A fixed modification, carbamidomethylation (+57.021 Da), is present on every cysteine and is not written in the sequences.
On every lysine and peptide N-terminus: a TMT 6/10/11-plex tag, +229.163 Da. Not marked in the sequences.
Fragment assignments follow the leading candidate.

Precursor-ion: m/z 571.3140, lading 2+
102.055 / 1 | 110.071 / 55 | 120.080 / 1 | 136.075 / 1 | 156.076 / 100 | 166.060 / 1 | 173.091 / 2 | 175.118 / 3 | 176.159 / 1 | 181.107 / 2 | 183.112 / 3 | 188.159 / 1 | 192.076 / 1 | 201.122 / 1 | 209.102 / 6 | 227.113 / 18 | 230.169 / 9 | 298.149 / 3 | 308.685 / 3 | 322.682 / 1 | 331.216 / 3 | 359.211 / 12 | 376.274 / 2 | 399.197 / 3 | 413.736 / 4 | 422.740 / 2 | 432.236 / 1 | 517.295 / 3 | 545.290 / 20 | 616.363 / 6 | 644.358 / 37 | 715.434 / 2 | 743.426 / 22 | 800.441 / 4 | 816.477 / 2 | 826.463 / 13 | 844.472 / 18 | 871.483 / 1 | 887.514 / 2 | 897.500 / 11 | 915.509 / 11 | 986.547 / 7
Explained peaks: 102.055 (imm(E)) | 110.071 (imm(H)) | 156.076 (y1) | 173.091 (internal TA) | 183.112 (internal VT-H2O) | 201.122 (internal VT) | 209.102 (y2-H2O) | 227.113 (y2) | 230.169 (cleaved tag) | 298.149 (y3) | 331.216 (a1) | 359.211 (b1) | 399.197 (y4) | 517.295 (a2) | 545.290 (b2) | 616.363 (a3) | 644.358 (b3) | 715.434 (a4) | 743.426 (b4) | 816.477 (a5) | 826.463 (b5-H2O) | 844.472 (b5) | 887.514 (a6) | 897.500 (b6-H2O) | 915.509 (b6) | 986.547 (b7)
Top hit: EWVVTAAH
Posterior probability: 99%
Could also be: none
Mods: only the fixed ones | Theoretical neutral mass: 1140.6130 Da | Precursor error: +0.3 ppm | Backbone bonds with an ion: 7 of 7 | Neutral mass: 1140.613 Da | Residues whose order the peaks leave open: none

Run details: The origin of the sample is Nematostella vectensis. Sample conditions: material: decellularized mesoglea (extracellular matrix). Digestion was done with trypsin. Tandem mass spectra were obtained on Q Exactive.